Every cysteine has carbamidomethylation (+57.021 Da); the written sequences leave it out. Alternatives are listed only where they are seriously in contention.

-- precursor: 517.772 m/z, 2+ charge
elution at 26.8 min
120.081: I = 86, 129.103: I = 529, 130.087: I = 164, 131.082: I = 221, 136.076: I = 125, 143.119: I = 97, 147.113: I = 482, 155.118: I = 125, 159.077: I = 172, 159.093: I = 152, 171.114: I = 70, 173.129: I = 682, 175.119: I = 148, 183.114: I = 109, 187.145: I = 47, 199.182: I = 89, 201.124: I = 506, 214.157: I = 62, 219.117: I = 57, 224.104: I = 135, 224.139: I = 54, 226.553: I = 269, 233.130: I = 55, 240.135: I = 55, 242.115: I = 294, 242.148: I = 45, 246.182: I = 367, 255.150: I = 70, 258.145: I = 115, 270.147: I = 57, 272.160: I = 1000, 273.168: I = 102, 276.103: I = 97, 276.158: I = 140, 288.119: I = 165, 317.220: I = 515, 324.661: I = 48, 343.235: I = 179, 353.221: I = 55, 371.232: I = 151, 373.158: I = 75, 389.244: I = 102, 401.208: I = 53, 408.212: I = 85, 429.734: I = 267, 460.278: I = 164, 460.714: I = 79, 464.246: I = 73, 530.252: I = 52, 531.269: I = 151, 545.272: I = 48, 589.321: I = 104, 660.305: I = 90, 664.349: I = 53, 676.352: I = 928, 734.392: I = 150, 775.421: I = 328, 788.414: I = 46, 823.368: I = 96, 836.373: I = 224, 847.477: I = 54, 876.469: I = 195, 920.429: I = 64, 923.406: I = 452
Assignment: ASTVSEALEK (prob. 0.99)
Formula: C43H75N11O18
Theoretical neutral mass: 1033.5292 Da
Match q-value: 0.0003
Species: Fervidobacterium changbaicum
Measured neutral mass: 1033.529 Da
Peak assignments: y6 (676.352) | y1-H2O (129.103) | y1 (147.113) | y7 (775.421) | b3-H2O (242.115) | y8-H2O^2 (429.734) | a2 (131.082) | y8 (876.469) | b2 (159.077) | internal SEA (288.119) | y1-NH3 (130.087) | y4 (460.278) | y3-H2O (371.232) | y2 (276.158) | y2-H2O (258.145) | y5 (589.321) | y3 (389.244)

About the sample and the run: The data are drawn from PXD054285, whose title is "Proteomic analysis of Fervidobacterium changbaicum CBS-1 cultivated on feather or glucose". Sample source (organism): Fervidobacterium changbaicum. Sample conditions: strain: CBS-1; genome: CP026721. Peptides were generated by digestion with trypsin. Analysis was carried out on Orbitrap Exploris 480.